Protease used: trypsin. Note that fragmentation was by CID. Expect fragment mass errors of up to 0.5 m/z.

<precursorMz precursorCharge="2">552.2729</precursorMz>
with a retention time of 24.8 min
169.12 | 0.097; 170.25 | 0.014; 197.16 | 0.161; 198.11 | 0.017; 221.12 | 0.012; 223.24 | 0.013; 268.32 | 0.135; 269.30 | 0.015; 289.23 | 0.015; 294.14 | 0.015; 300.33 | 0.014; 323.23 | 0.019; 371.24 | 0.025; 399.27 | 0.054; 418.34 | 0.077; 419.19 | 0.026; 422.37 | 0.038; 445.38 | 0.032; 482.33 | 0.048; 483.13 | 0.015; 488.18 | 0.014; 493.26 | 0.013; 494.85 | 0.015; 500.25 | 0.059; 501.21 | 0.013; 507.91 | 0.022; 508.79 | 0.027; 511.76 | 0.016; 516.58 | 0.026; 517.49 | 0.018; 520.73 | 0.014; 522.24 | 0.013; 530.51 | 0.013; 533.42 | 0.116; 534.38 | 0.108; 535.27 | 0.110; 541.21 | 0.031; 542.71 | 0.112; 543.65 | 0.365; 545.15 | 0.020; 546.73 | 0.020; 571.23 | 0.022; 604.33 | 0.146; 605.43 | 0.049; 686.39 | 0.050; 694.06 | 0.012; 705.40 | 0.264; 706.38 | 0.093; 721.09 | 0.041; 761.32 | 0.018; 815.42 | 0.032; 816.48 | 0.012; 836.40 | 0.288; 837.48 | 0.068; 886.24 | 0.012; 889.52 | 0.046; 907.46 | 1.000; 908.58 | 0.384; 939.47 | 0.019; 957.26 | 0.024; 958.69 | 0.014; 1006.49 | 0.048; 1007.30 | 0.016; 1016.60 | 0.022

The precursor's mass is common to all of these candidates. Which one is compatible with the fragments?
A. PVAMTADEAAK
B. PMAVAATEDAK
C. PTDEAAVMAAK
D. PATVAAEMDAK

A (PVAMTADEAAK). The b and y ions that match come to 17 for A, 7 for B, 5 for C and 5 for D.

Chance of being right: 0.99
Ions assigned: [(169.12, "a2"), (197.16, "b2"), (268.32, "b3"), (371.24, "a4"), (399.27, "b4"), (418.34, "y4"), (419.19, "y4 M+1"), (482.33, "b5-H2O"), (500.25, "b5"), (501.21, "b5 M+1"), (533.42, "y5"), (543.65, "precursor-H2O^2+"), (571.23, "b6"), (604.33, "y6"), (605.43, "y6 M+1"), (686.39, "b7"), (705.40, "y7"), (706.38, "y7 M+1"), (815.42, "b8"), (816.48, "b8 M+1"), (836.40, "y8"), (837.48, "y8 M+1"), (889.52, "y9-H2O"), (907.46, "y9"), (908.58, "y9 M+1"), (1006.49, "y10"), (1007.30, "y10 M+1")]